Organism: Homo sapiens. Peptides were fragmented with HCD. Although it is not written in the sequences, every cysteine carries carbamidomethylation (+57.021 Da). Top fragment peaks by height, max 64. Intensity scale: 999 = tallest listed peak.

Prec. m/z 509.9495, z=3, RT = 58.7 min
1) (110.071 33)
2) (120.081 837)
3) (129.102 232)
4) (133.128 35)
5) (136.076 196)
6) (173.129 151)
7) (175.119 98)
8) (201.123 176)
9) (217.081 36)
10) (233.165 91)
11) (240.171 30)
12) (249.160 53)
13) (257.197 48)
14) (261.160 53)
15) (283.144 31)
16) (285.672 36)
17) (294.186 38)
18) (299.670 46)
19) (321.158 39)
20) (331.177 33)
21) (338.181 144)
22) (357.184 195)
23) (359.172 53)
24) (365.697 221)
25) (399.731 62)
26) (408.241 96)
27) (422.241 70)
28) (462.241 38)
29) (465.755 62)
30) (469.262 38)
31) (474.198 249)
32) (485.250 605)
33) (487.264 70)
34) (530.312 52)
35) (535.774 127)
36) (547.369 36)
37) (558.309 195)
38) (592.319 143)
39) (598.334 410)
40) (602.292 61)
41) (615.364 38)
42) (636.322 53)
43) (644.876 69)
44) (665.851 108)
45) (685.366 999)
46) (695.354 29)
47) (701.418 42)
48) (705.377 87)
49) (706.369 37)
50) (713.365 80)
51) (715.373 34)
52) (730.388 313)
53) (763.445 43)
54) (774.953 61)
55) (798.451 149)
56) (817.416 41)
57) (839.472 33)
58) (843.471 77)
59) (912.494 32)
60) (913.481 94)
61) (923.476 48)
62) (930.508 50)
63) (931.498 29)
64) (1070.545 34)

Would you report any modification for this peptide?
None to report.

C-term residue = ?
Arginine (R)

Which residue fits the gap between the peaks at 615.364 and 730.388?
Spacing 115.024 -> aspartate (D), residue mass 115.027.

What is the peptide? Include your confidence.
KKPGGFDISLFYR, near certain

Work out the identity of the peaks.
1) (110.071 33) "?"
2) (120.081 837) "immonium F"
3) (129.102 232) "b2++"
4) (133.128 35) "?"
5) (136.076 196) "immonium Y"
6) (173.129 151) "internal IS-CO"
7) (175.119 98) "y1"
8) (201.123 176) "internal IS"
9) (217.081 36) "?"
10) (233.165 91) "internal LF-CO"
11) (240.171 30) "b2-NH3"
12) (249.160 53) "?"
13) (257.197 48) "b2"
14) (261.160 53) "internal LF"
15) (283.144 31) "?"
16) (285.672 36) "?"
17) (294.186 38) "?"
18) (299.670 46) "y4++"
19) (321.158 39) "y2-NH3"
20) (331.177 33) "?"
21) (338.181 144) "y2"
22) (357.184 195) "b7-NH3++"
23) (359.172 53) "internal PGGF"
24) (365.697 221) "b7++"
25) (399.731 62) "y6++"
26) (408.241 96) "?"
27) (422.241 70) "b8++"
28) (462.241 38) "?"
29) (465.755 62) "b9++"
30) (469.262 38) "?"
31) (474.198 249) "internal PGGFD"
32) (485.250 605) "y3"
33) (487.264 70) "?"
34) (530.312 52) "?"
35) (535.774 127) "?"
36) (547.369 36) "?"
37) (558.309 195) "?"
38) (592.319 143) "?"
39) (598.334 410) "y4"
40) (602.292 61) "?"
41) (615.364 38) "b6"
42) (636.322 53) "y11++"
43) (644.876 69) "?"
44) (665.851 108) "?"
45) (685.366 999) "y5"
46) (695.354 29) "?"
47) (701.418 42) "?"
48) (705.377 87) "?"
49) (706.369 37) "?"
50) (713.365 80) "b7-NH3"
51) (715.373 34) "?"
52) (730.388 313) "b7"
53) (763.445 43) "?"
54) (774.953 61) "?"
55) (798.451 149) "y6"
56) (817.416 41) "?"
57) (839.472 33) "?"
58) (843.471 77) "b8"
59) (912.494 32) "b9-H2O"
60) (913.481 94) "y7"
61) (923.476 48) "?"
62) (930.508 50) "b9"
63) (931.498 29) "?"
64) (1070.545 34) "?"

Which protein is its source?
X-ray repair cross-complementing protein 6 (XRCC6, P12956), residues 206 to 218.

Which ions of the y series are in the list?
y1, y2, y3, y4, y5, y6, y7 and y11.